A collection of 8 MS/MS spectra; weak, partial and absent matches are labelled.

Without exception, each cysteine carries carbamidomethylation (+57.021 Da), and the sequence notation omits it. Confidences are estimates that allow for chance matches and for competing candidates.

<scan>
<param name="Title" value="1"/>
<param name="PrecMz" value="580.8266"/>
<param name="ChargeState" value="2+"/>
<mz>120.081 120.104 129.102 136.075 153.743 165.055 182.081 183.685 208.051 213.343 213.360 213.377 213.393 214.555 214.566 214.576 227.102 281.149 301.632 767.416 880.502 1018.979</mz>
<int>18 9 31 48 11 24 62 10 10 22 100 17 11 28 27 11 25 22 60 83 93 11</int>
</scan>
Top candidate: KPWNVAALVY
Reliability: high
Matched peaks:
m/z 136.075: Y immonium
m/z 182.081: y1
m/z 281.149: y2
m/z 767.416: b7
m/z 880.502: b8

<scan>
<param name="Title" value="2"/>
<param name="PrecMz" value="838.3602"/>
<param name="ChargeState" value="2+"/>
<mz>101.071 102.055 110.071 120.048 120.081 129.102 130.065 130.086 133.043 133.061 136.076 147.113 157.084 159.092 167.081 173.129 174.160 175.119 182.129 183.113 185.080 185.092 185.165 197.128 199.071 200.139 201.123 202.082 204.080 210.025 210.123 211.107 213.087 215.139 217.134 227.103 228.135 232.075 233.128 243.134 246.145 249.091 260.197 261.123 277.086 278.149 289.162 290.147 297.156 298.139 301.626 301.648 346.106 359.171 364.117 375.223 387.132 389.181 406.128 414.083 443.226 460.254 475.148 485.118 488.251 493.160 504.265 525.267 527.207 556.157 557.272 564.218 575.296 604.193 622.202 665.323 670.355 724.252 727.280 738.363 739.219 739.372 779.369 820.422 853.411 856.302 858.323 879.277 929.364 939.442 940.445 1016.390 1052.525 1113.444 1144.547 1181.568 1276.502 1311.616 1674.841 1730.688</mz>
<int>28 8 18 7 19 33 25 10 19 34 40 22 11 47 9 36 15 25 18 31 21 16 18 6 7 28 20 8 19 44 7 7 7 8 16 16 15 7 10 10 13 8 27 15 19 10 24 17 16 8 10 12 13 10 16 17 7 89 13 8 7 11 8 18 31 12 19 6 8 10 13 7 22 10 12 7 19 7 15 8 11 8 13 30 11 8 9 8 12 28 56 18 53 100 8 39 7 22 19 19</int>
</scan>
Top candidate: DTM[Oxidation]EELSNYAEDLK via the M+2 peak
Reliability: high
Matched peaks:
m/z 102.055: E immonium
m/z 129.102: y1-H2O
m/z 130.086: y1-NH3
m/z 136.076: Y immonium
m/z 147.113: y1
m/z 199.071: b2-H2O
m/z 260.197: y2
m/z 346.106: b3-H2O
m/z 364.117: b3
m/z 375.223: y3
m/z 475.148: b4-H2O
m/z 493.160: b4
m/z 504.265: y4
m/z 604.193: b5-H2O
m/z 622.202: b5
m/z 738.363: y6
m/z 739.372: y6 iso1
m/z 939.442: y8
m/z 940.445: y8 iso1
m/z 1052.525: y9
m/z 1181.568: y10

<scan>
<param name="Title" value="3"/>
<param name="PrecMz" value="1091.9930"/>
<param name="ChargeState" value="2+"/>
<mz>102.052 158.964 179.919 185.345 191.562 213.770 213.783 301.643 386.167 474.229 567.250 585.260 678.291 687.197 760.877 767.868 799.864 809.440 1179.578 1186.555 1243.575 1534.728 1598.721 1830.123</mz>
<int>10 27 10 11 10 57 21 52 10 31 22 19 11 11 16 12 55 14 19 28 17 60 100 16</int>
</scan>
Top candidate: GEAGAAGAP[Oxidation]GGQGPP[Oxidation]GLQGM[Oxidation]P[Oxidation]GER
Reliability: very low
Matched peaks:
m/z 386.167: b5
m/z 474.229: y4
m/z 567.250: b8-H2O
m/z 585.260: b8
m/z 678.291: y6
m/z 767.868: y16-CH4SO²⁺
m/z 799.864: y16²⁺
m/z 1179.578: y12-CH4SO
m/z 1186.555: y11
m/z 1243.575: y12
m/z 1534.728: y16-CH4SO
m/z 1598.721: y16

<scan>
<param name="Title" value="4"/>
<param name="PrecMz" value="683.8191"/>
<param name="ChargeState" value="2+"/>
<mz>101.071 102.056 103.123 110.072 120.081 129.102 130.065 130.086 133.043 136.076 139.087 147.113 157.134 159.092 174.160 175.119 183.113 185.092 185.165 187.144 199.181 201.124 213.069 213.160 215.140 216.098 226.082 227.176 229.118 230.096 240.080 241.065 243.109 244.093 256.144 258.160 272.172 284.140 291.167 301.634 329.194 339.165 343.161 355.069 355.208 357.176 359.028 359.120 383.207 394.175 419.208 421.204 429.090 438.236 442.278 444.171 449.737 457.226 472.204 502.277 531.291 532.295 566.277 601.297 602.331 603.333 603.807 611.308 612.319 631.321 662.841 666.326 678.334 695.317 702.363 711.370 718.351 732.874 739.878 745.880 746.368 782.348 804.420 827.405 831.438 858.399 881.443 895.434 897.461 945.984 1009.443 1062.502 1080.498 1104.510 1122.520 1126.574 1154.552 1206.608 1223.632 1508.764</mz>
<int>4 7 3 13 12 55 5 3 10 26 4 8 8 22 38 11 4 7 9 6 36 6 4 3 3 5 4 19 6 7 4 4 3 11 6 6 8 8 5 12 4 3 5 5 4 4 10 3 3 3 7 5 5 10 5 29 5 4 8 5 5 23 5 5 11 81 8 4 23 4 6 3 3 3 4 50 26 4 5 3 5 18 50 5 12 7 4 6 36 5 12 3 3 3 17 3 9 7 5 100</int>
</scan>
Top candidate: LDNELSEFPM[Oxidation]R
Reliability: moderate
Alternative assignments: LDNELSEFP[Oxidation]MR (very low)
The site of the modification is ambiguous.
Matched peaks for the first candidate:
m/z 102.056: E immonium
m/z 120.081: F immonium
m/z 175.119: y1
m/z 201.124: a2
m/z 229.118: b2
m/z 343.161: b3
m/z 355.208: y3-CH4SO
m/z 419.208: y3
m/z 472.204: b4
m/z 502.277: y4-CH4SO
m/z 566.277: y4
m/z 631.321: y5-CH4SO
m/z 695.317: y5
m/z 718.351: y6-CH4SO
m/z 782.348: y6
m/z 831.438: y7-CH4SO
m/z 895.434: y7

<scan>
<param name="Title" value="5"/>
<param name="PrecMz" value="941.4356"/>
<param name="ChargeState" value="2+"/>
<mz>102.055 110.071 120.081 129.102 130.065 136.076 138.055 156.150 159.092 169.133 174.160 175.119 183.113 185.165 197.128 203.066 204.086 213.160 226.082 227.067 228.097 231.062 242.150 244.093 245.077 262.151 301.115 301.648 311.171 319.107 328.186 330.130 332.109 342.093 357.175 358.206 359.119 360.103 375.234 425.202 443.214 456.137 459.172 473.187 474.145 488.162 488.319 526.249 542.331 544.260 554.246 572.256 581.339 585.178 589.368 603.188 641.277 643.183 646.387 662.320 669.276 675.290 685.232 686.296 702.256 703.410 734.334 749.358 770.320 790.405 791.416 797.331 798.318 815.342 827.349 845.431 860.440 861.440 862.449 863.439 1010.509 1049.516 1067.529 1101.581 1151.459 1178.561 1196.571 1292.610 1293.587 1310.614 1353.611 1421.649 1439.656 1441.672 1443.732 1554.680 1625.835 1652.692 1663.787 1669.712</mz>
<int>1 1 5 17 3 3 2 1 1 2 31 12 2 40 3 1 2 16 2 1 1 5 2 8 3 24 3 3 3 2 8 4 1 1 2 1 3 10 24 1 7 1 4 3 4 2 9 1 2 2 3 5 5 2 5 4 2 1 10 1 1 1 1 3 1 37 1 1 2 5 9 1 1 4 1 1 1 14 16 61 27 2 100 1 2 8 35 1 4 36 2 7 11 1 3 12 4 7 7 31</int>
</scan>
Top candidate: LVDDENEGFCGGTILSR
Reliability: very high
Matched peaks:
m/z 102.055: E immonium
m/z 120.081: F immonium
m/z 175.119: y1
m/z 185.165: a2
m/z 203.066: internal-DD-CO
m/z 213.160: b2
m/z 226.082: internal-EN-H2O
m/z 227.067: internal-DE-H2O
m/z 231.062: internal-DD
m/z 244.093: internal-EN
m/z 245.077: internal-DE
m/z 262.151: y2
m/z 301.115: internal-NEG
m/z 328.186: b3
m/z 330.130: internal-VDD
m/z 342.093: internal-DDE-H2O
m/z 358.206: y3-NH3
m/z 359.119: internal-DEN
m/z 360.103: internal-DDE
m/z 375.234: y3
m/z 425.202: b4-H2O
m/z 443.214: b4
m/z 459.172: internal-VDDE
m/z 474.145: internal-DDEN
m/z 488.162: internal-DENE
m/z 488.319: y4
m/z 544.260: a5
m/z 554.246: b5-H2O
m/z 572.256: b5
m/z 589.368: y5
m/z 646.387: y6
m/z 669.276: b6-NH3
m/z 686.296: b6
m/z 703.410: y7
m/z 797.331: b7-H2O
m/z 798.318: b7-NH3
m/z 815.342: b7
m/z 845.431: y8-H2O
m/z 863.439: y8
m/z 1010.509: y9
m/z 1049.516: y10-H2O
m/z 1067.529: y10
m/z 1178.561: y11-H2O
m/z 1196.571: y11
m/z 1292.610: y12-H2O
m/z 1293.587: y12-NH3
m/z 1310.614: y12
m/z 1421.649: y13-H2O
m/z 1439.656: y13
m/z 1554.680: y14
m/z 1652.692: y15-NH3
m/z 1669.712: y15

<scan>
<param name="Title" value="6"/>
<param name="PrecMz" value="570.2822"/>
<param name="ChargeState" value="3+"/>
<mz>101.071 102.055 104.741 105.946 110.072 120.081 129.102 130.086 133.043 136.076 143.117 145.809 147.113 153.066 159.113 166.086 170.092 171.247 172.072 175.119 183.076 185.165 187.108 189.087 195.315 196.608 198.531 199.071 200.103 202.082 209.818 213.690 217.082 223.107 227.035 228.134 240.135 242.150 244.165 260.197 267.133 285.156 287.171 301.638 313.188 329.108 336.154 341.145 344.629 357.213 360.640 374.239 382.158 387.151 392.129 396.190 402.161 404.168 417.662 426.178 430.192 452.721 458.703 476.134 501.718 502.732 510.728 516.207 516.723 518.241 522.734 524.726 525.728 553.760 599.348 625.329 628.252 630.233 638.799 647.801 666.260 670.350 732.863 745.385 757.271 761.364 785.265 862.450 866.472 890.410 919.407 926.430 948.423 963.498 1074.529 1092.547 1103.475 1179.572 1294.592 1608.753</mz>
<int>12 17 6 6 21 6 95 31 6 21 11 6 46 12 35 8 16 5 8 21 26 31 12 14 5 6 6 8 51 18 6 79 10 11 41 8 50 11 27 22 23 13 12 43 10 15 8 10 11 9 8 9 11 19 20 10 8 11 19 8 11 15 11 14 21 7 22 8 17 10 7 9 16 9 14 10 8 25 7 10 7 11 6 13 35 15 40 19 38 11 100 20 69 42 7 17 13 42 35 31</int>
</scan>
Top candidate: VSGGLDSETDEETIKK via the M+1 peak
Reliability: very high
Matched peaks:
m/z 102.055: E immonium
m/z 129.102: y1-H2O
m/z 130.086: y1-NH3
m/z 147.113: y1
m/z 159.113: a2
m/z 187.108: b2
m/z 638.799: y11-H2O²⁺
m/z 647.801: y11²⁺
m/z 732.863: y13²⁺
m/z 761.364: y14²⁺
m/z 862.450: y7
m/z 963.498: y8
m/z 1074.529: y9-H2O
m/z 1092.547: y9
m/z 1179.572: y10
m/z 1294.592: y11
m/z 1608.753: y15

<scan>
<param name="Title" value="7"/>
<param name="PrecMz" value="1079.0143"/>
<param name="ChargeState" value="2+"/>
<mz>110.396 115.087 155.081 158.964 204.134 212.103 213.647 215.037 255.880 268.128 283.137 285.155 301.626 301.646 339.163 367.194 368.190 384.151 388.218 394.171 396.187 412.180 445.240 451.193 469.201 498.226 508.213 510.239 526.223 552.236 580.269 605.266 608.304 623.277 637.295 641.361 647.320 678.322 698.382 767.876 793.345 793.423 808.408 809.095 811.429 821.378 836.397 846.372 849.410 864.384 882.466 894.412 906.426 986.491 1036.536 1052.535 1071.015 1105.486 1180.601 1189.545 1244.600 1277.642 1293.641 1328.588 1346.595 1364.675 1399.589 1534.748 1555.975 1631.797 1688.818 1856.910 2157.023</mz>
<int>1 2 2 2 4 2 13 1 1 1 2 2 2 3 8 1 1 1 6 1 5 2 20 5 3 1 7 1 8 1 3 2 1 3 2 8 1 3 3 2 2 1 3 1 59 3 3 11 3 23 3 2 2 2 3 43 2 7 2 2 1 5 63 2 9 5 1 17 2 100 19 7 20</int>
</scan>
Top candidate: GEGGPAGPP[Oxidation]GAP[Oxidation]GAP[Oxidation]GAP[Oxidation]GPVGP[Oxidation]AGK
Reliability: moderate
Matched peaks:
m/z 155.081: internal-GP
m/z 204.134: y2
m/z 212.103: internal-GGP
m/z 268.128: internal-GPP[Oxidation]
m/z 283.137: internal-GGPA
m/z 339.163: internal-AGPP[Oxidation]
m/z 367.194: internal-P[Oxidation]GPV
m/z 388.218: y4
m/z 412.180: internal-P[Oxidation]GAP[Oxidation]G
m/z 445.240: y5
m/z 451.193: b6-H2O
m/z 469.201: b6
m/z 498.226: a7
m/z 508.213: b7-H2O
m/z 526.223: b7
m/z 605.266: b8-H2O
m/z 623.277: b8
m/z 641.361: y7
m/z 647.320: y15²⁺
m/z 698.382: y8
m/z 767.876: y18²⁺
m/z 793.345: b10
m/z 811.429: y9
m/z 836.397: y20-NH3²⁺
m/z 846.372: b11-H2O
m/z 864.384: b11
m/z 882.466: y10
m/z 1052.535: y12
m/z 1105.486: b14
m/z 1180.601: y14
m/z 1293.641: y15
m/z 1328.588: b17-H2O
m/z 1346.595: b17
m/z 1364.675: y16
m/z 1534.748: y18
m/z 1631.797: y19
m/z 1688.818: y20
m/z 1856.910: y22
m/z 2157.023: p

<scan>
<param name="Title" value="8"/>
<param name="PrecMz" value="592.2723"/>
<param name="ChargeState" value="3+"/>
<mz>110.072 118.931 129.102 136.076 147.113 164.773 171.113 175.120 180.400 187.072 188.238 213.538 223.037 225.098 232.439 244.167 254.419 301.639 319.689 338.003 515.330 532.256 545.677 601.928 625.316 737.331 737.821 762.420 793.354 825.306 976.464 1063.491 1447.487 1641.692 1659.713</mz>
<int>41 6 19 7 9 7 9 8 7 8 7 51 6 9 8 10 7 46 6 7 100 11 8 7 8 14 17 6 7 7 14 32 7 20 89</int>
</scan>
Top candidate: LGEGESHSTSYNQHAR via the M+2 peak
Reliability: high
Matched peaks:
m/z 110.072: H immonium
m/z 136.076: Y immonium
m/z 171.113: b2
m/z 175.120: y1
m/z 187.072: internal-GE
m/z 225.098: internal-SH
m/z 532.256: y9²⁺
m/z 625.316: y5
m/z 737.331: y13²⁺
m/z 976.464: y8
m/z 1063.491: y9
m/z 1641.692: y15-H2O
m/z 1659.713: y15

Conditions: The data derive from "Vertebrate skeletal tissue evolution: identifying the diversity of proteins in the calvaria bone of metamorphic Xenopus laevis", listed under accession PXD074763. The sample was obtained from Xenopus laevis. The enzyme used for digestion was trypsin. Note that the instrument was Q Exactive HF-X. Fragment peaks have been charge-reduced to 1+ wherever their charge could be determined.